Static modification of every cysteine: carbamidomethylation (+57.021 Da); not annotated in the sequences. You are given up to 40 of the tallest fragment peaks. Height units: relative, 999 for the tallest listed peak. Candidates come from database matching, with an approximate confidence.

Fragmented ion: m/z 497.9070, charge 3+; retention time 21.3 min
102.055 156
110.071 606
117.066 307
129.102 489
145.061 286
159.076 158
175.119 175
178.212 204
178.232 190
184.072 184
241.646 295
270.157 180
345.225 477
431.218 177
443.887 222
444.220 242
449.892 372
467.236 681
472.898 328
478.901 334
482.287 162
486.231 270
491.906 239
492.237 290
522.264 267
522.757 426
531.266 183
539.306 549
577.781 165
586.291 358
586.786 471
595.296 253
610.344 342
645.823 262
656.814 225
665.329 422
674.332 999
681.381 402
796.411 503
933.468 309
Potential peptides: {"GSGTQQHDAAGHGIR": 0.99}
Theoretical neutral mass: 1490.6975 Da
Precursor mass error: +1.2 ppm
Backbone bonds with an ion: 13 of 14
Taxon: Hordeum vulgare
Observed mass: 1490.699 Da
Peak labels:
175.119 y1+
345.225 y3+
482.287 y4+
241.646 y4++
539.306 y5+
270.157 y5++
610.344 y6+
681.381 y7+
796.411 y8+
933.468 y9+
467.236 y9++
531.266 y10++
595.296 y11++
645.823 y12++
674.332 y13++
449.892 y13+++
478.901 y14+++
145.061 b2+
522.264 y10-H2O++
522.757 y10-NH3++
586.291 y11-H2O++
586.786 y11-NH3++
665.329 y13-H2O++
184.072 b3-H2O+
117.066 a2+
491.906 p-H2O+++
492.237 p-NH3+++
159.076 int GT
110.071 immonium H

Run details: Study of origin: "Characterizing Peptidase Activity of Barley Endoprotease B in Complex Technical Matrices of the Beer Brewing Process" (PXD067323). The study covers Hordeum vulgare subsp. vulgare and Komagataella phaffii. Sample preparation did not include digestion with a protease. Fragmentation: HCD; instrument: Orbitrap Fusion Lumos.